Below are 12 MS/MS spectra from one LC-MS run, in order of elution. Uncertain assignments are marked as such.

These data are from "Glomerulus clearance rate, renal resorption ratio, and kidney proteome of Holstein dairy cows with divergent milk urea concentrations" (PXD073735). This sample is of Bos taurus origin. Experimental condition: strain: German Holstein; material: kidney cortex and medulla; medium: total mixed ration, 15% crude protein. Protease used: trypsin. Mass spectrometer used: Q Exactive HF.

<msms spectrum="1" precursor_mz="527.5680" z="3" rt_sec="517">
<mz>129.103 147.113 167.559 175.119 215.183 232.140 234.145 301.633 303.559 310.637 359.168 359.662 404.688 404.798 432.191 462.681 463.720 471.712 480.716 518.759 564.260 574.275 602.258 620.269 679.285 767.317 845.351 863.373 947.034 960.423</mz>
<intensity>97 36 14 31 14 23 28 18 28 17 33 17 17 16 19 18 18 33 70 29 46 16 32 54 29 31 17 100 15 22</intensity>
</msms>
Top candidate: AKDM[Oxidation]ASPPSDSNESK selected as M+1
Conf.: 90%
Calculated mass: 1578.6832 Da; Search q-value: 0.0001
Peaks accounted for: 147.113 y1 +K | 234.145 y2 +S | 564.260 y5 +SNE | 679.285 y6 +D | 863.373 y8 +PS | 432.191 y8²⁺ | 960.423 y9 +P | 480.716 y9²⁺ | 620.269 b6 | 310.637 b6²⁺ | 359.168 b7²⁺ +P | 129.103 y1-H2O | 845.351 y8-H2O | 471.712 y9-H2O²⁺ | 602.258 b6-H2O | 301.633 b6-H2O²⁺

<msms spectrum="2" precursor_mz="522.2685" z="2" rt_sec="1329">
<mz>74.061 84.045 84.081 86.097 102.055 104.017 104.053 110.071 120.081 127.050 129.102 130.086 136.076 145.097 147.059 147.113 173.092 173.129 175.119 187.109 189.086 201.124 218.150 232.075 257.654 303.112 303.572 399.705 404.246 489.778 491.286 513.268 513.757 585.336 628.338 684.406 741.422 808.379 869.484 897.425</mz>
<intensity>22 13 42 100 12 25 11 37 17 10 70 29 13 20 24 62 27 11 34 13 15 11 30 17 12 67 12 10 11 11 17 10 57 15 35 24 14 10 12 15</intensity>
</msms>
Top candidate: C[Propionamide]GAIHSSVAK
Conf.: 99%
Calculated mass: 1042.5230 Da; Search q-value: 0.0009; Specificity: one end was not made by the enzyme
Peaks accounted for: 147.113 y1 +K | 218.150 y2 +A | 404.246 y4 +SV | 491.286 y5 +S | 628.338 y6 +H | 741.422 y7 +I | 869.484 y9 +GA | 232.075 b2 +C[Propionamide]G | 303.112 b3 +A | 897.425 b9 | 129.102 y1-H2O | 130.086 y1-NH3 | 201.124 y2-NH3 | 808.379 b8-H2O | 147.059 a1 | 513.268 precursor-H2O²⁺ | 513.757 precursor-NH3²⁺ | 187.109 int. SV | 84.081 immonium K-NH3 | 86.097 immonium L/I | 110.071 immonium H

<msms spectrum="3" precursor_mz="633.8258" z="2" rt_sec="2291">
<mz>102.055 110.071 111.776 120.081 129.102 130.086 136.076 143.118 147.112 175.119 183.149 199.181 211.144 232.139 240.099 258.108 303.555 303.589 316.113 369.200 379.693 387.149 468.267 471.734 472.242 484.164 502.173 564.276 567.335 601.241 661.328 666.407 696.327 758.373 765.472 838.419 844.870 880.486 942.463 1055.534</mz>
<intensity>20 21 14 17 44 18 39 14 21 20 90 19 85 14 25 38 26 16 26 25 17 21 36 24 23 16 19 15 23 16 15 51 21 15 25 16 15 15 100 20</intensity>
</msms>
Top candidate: [Formyl]-ASAEDVVVVHGR
Conf.: 85%
Calculated mass: 1265.6364 Da; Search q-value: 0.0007
Peaks accounted for: 175.119 y1 +R | 232.139 y2 +G | 369.200 y3 +H | 468.267 y4 +V | 567.335 y5 +V | 666.407 y6 +V | 765.472 y7 +V | 880.486 y8 +D | 258.108 b3 +[Formyl]-ASA | 387.149 b4 +E | 502.173 b5 +D | 601.241 b6 +V | 240.099 b3-H2O | 484.164 b5-H2O | 316.113 int. AED | 102.055 immonium E | 110.071 immonium H

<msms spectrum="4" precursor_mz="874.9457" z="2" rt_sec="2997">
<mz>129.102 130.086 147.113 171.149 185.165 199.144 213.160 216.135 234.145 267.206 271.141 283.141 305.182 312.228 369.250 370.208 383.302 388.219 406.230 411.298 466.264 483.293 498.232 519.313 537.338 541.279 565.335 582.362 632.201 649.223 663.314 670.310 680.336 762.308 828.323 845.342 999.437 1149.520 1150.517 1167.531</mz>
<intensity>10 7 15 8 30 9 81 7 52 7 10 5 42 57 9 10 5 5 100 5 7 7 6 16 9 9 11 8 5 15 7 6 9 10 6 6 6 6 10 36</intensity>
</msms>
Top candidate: VIVVGNPANTNC[Trioxidation]LTASK
Conf.: 90%
Calculated mass: 1747.8774 Da; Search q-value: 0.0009
Peaks accounted for: 147.113 y1 +K | 234.145 y2 +S | 305.182 y3 +A | 406.230 y4 +T | 519.313 y5 +L | 670.310 y6 +C[Trioxidation] | 999.437 y9 +NTN | 1167.531 y11 +PA | 213.160 b2 +VI | 312.228 b3 +V | 411.298 b4 +V | 582.362 b6 +GN | 129.102 y1-H2O | 130.086 y1-NH3 | 216.135 y2-H2O | 388.219 y4-H2O | 1149.520 y11-H2O | 565.335 b6-NH3 | 185.165 a2 | 383.302 a4 | 171.149 int. VV-CO | 199.144 int. VV | 271.141 int. VGN | 283.141 int. NPA | 369.250 int. IVVG | 370.208 int. VVGN | 498.232 int. PANTN | 649.223 int. PANTNC[Trioxidation]

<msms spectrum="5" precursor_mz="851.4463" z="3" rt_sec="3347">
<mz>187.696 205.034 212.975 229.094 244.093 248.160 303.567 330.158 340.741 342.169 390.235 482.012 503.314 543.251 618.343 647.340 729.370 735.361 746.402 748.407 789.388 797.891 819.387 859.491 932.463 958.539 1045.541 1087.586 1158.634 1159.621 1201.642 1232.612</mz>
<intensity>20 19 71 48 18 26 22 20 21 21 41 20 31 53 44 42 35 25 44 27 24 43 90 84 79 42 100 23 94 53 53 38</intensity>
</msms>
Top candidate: QHLQIQSTQSSLNEVIQN[Deamidated]LAATK
Conf.: 90%
Calculated mass: 2551.3242 Da; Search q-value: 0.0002
Peaks accounted for: 248.160 y2 +TK | 390.235 y4 +AA | 503.314 y5 +L | 618.343 y6 +N[Deamidated] | 746.402 y7 +Q | 859.491 y8 +I | 958.539 y9 +V | 1087.586 y10 +E | 1201.642 y11 +N | 748.407 b6 | 797.891 b14²⁺ | 729.370 y7-NH3 | 789.388 b14-NH3²⁺

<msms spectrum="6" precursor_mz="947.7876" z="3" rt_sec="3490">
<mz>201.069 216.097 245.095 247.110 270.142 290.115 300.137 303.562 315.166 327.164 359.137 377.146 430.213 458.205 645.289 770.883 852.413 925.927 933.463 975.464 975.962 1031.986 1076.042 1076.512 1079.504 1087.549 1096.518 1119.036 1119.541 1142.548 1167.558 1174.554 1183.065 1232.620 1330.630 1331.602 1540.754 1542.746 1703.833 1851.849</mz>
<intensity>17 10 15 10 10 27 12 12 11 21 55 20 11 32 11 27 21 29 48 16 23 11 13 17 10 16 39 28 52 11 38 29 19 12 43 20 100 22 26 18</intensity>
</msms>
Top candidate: SAMSVQSSLVM[Oxidation]YPIYAYGSEEQKQK selected as M+1
Conf.: 99%
Calculated mass: 2839.3408 Da; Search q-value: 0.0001
Peaks accounted for: 933.463 y8 | 1096.518 y9 +Y | 1167.558 y10 +A | 1330.630 y11 +Y | 1540.754 y13 +PI | 770.883 y13²⁺ | 1703.833 y14 +Y | 852.413 y14²⁺ | 925.927 y15²⁺ +M[Oxidation] | 975.464 y16²⁺ +V | 1119.036 y19²⁺ +SSL | 1183.065 y20²⁺ +Q | 290.115 b3 +SAM | 377.146 b4 +S | 430.213 y7-NH3²⁺ | 1079.504 y9-NH3 | 1174.554 y20-NH3²⁺ | 359.137 b4-H2O | 458.205 b5-H2O | 216.097 int. QS | 247.110 int. VM[Oxidation] | 315.166 int. SVQ | 975.962 y16²⁺ isotope | 1119.541 y19²⁺ isotope

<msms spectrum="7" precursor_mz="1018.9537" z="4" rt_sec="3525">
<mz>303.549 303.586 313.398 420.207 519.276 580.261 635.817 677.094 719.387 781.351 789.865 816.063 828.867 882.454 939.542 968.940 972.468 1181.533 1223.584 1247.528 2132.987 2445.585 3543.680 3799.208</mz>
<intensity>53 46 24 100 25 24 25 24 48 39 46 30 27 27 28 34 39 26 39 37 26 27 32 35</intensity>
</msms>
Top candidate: YTNNHKDVFEYNEVVTYSC[Propionamide]DPSNGPDEYSLVGESK selected as M+2
Conf.: 25%
Lower-ranked matches: YTNNHKDVFEYN[Deamidated]EVVTYSC[Propionamide]DPSNGPDEYSLVGESK selected as M+1, 15%; YTNN[Deamidated]HKDVFEYNEVVTYSC[Propionamide]DPSNGPDEYSLVGESK selected as M+1, 10%; YTN[Deamidated]NHKDVFEYNEVVTYSC[Propionamide]DPSNGPDEYSLVGESK selected as M+1, 10%
Peaks accounted for for the leading candidate: 420.207 y4 | 519.276 y5 +V | 719.387 y7 +SL | 882.454 y8 +Y | 1223.584 y11 +PDE | 789.865 y15²⁺ | 781.351 y15-NH3²⁺ | 968.940 b16-NH3²⁺

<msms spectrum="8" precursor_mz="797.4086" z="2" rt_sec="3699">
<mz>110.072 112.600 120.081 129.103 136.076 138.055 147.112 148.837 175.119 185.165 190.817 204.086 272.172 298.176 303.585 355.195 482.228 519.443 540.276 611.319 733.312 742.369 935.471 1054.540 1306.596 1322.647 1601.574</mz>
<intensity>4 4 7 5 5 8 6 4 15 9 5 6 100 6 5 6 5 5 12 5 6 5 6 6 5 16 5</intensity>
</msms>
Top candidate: [Formyl]-IVGGNAAQLAHFDPR
Conf.: 85%
Calculated mass: 1592.8059 Da; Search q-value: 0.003
Peaks accounted for: 175.119 y1 +R | 272.172 y2 +P | 742.369 y6 | 1054.540 y9 +AQL | 298.176 b3 +[Formyl]-IVG | 355.195 b4 +G | 540.276 b6 +NA | 611.319 b7 +A | 1322.647 b13 | 110.072 immonium H | 120.081 immonium F

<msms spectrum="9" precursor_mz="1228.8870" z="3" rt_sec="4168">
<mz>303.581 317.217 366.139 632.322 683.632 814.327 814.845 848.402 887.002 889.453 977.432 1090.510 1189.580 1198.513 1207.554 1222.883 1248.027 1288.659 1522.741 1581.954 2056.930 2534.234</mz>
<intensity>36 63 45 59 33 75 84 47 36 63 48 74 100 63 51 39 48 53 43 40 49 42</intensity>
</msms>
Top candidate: FPTSLGGHGSDAM[Oxidation]HTDPDYSAAYVVLETDAEDGLK selected as M+2
Conf.: 55%
Peaks accounted for: 317.217 y3 +GLK | 632.322 y6 +AED | 848.402 y8 +TD | 977.432 y9 +E | 1090.510 y10 +L | 1189.580 y11 +V | 1288.659 y12 +V | 1522.741 y14 +AY | 814.327 b16²⁺

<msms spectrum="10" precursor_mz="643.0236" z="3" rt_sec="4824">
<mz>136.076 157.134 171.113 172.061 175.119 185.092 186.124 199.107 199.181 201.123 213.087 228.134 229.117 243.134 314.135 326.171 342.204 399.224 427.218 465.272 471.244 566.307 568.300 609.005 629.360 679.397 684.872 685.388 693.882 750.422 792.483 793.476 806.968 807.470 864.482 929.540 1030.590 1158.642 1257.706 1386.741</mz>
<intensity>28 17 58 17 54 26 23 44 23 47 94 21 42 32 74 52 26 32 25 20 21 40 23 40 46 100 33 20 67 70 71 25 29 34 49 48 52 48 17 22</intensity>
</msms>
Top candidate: TPDLIEVQTHIIMFLR selected as M+1
Conf.: 99%
Calculated mass: 1925.0445 Da; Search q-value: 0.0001
Peaks accounted for: 175.119 y1 +R | 566.307 y4 +MFL | 679.397 y5 +I | 792.483 y6 +I | 929.540 y7 +H | 465.272 y7²⁺ | 1030.590 y8 +T | 1158.642 y9 +Q | 1257.706 y10 +V | 629.360 y10²⁺ | 1386.741 y11 +E | 693.882 y11²⁺ | 750.422 y12²⁺ +I | 806.968 y13²⁺ +L | 864.482 y14²⁺ +D | 609.005 y15³⁺ +P | 199.107 b2 +TP | 314.135 b3 +D | 427.218 b4 +L | 684.872 y11-H2O²⁺ | 171.113 a2 | 399.224 a4 | 185.092 int. PD-CO | 201.123 int. DL-CO | 213.087 int. PD | 228.134 int. VQ | 229.117 int. DL | 243.134 int. IE | 326.171 int. PDL | 342.204 int. DLI | 471.244 int. DLIE | 568.300 int. PDLIE | 807.470 y13²⁺ isotope

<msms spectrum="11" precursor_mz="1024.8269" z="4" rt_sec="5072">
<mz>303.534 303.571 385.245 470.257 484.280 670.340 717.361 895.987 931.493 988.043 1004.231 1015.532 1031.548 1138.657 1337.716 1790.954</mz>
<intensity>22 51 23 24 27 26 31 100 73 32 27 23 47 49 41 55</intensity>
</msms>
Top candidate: YLLDLPNPVIPVAVSSELISLAPEVQSSEEYIQLLKK selected as M+1
Conf.: 60%
Peaks accounted for: 1337.716 y11 | 1790.954 y15 | 895.987 y15²⁺ | 931.493 y16²⁺ +A | 988.043 y17²⁺ +L | 1031.548 y18²⁺ +S | 1138.657 b10 | 385.245 int. ISLA

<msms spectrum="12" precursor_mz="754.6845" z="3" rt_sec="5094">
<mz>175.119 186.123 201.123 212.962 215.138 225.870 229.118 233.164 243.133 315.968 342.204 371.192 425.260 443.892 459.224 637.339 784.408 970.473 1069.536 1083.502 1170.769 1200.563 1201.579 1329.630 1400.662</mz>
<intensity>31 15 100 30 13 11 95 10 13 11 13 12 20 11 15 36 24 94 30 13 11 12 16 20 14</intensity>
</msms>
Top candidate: DLLEQMMAEMVGEFPDLHR selected as M+1
Conf.: 98%
Calculated mass: 2260.0326 Da; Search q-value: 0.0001
Peaks accounted for: 175.119 y1 +R | 425.260 y3 +LH | 637.339 y5 +PD | 784.408 y6 +F | 970.473 y8 +GE | 1069.536 y9 +V | 1329.630 y11 +EM | 1400.662 y12 +A | 229.118 b2 +DL | 342.204 b3 +L | 201.123 a2 | 215.138 int. LE-CO | 243.133 int. LE | 371.192 int. LEQ